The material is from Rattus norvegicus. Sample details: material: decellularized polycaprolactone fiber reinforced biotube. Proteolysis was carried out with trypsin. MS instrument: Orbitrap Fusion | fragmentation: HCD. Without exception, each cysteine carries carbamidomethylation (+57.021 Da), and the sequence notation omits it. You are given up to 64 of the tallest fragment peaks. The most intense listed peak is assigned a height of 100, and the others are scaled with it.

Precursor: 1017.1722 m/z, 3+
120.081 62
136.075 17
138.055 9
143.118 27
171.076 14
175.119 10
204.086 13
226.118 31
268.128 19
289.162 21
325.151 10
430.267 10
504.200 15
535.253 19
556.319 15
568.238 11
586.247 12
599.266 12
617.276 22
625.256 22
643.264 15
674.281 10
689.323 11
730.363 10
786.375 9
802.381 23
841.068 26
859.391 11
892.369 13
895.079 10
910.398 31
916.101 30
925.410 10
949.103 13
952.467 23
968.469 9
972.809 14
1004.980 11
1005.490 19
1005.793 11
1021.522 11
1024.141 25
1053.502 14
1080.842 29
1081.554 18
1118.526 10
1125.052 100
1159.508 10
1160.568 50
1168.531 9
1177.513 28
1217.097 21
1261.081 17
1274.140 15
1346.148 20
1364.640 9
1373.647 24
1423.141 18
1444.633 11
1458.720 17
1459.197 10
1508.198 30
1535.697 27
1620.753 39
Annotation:
175.119	y1
556.319	y5
1081.554	y10
1125.052	y21^2+
1160.568	y22^2+
1217.097	y23^2+
504.200	b5
617.276	b6
730.363	b7
599.266	b6-H2O
Possible peptides:
* SSEEALIAPPDAVAVDCKDPDDVVPVGQR	90%
PTMs: only the fixed ones; Monoisotopic mass: 3048.4710 Da; Intensity explained: 22%; Precursor neutral mass: 3048.495 Da; Order taken from the database: S1-A5, P9-D19, P20-V24, P25-Q28